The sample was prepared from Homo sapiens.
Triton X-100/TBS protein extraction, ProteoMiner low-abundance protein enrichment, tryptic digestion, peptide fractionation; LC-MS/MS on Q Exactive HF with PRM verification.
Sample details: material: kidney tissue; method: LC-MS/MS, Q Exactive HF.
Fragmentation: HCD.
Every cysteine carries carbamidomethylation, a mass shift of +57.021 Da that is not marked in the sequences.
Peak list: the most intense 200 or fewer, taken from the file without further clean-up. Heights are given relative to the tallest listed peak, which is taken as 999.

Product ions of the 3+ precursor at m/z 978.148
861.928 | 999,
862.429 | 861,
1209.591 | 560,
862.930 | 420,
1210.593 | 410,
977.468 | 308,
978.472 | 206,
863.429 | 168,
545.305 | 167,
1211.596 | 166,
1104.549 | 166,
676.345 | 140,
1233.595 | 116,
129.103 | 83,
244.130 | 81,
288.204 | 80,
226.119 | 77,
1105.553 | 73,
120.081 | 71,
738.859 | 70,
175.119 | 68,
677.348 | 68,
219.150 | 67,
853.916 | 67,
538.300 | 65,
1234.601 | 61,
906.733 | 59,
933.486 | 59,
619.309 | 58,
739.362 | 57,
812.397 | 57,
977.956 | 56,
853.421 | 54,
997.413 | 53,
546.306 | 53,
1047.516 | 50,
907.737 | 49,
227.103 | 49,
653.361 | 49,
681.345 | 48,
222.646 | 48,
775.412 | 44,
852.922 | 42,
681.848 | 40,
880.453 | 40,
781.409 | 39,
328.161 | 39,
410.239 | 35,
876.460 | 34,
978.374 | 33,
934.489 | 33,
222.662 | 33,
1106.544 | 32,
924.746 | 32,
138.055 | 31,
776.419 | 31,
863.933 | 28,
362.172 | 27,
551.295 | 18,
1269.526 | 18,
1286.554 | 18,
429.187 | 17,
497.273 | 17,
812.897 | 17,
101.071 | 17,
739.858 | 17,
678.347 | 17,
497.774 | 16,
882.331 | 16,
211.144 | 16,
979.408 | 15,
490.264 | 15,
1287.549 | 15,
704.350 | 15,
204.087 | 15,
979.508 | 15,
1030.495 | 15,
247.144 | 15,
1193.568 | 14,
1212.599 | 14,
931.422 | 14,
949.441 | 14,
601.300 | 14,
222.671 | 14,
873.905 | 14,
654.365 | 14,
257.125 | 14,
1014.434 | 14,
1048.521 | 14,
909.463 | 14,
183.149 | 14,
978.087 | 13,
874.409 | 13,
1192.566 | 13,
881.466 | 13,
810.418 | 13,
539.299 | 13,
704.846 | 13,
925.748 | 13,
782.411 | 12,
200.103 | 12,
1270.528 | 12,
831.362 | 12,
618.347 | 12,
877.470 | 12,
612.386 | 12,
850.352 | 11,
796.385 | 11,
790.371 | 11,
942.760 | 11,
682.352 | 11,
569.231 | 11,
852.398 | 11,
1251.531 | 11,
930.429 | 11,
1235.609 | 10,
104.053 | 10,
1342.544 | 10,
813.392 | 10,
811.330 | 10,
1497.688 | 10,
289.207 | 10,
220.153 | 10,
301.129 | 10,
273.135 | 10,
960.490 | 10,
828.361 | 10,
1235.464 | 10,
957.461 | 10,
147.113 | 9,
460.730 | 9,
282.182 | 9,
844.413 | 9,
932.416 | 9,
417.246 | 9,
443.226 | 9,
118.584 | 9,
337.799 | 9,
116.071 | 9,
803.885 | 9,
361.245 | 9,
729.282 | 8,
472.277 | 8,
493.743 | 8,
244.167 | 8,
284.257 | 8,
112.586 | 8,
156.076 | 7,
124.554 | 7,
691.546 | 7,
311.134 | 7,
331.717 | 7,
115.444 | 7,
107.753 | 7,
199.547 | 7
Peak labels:
175.119 y(1) +R
288.204 y(2) +L
417.246 y(3) +E
545.305 y(5) +GA
676.345 y(6) +M
775.412 y(7) +V
876.460 y(8) +T
933.486 y(9) +G
1047.516 y(10) +N
1104.549 y(11) +G
1233.595 y(12) +E
681.345 y(13)++ +K
738.859 y(14)++ +D
812.397 y(15)++ +F
861.928 y(16)++ +V
1030.495 y(10)-NH3
803.885 y(15)-NH3++
852.922 y(16)-H2O++
853.421 y(16)-NH3++
1192.566 b(10)-H2O
219.150 FV-CO internal
244.130 DK internal
247.144 FV internal
362.172 DFV internal
490.264 VFDK internal
104.053 imm M
120.081 imm F
220.153 FV-CO internal isotope
289.207 y(2) isotope
546.306 y(5) isotope
677.348 y(6) isotope
678.347 y(6) 2nd isotope
681.848 y(13)++ isotope
682.352 y(13)++ 2nd isotope
739.362 y(14)++ isotope
739.858 y(14)++ 2nd isotope
776.419 y(7) isotope
812.897 y(15)++ isotope
813.392 y(15)++ 2nd isotope
853.916 y(16)-NH3++ isotope
862.429 y(16)++ isotope
862.930 y(16)++ 2nd isotope
863.429 y(16)++ 3rd isotope
877.470 y(8) isotope
934.489 y(9) isotope
1048.521 y(10) isotope
1105.553 y(11) isotope
1193.568 b(10)-H2O isotope
1234.601 y(12) isotope
1235.609 y(12) 2nd isotope
ID: TYEDFVEGLRVFDKEGNGTVMGAELR, 99%
Mods: none
Chemical formula: C128H198N34O43S
Calculated mass: 2931.4073 Da
Bonds covered: 15 of 25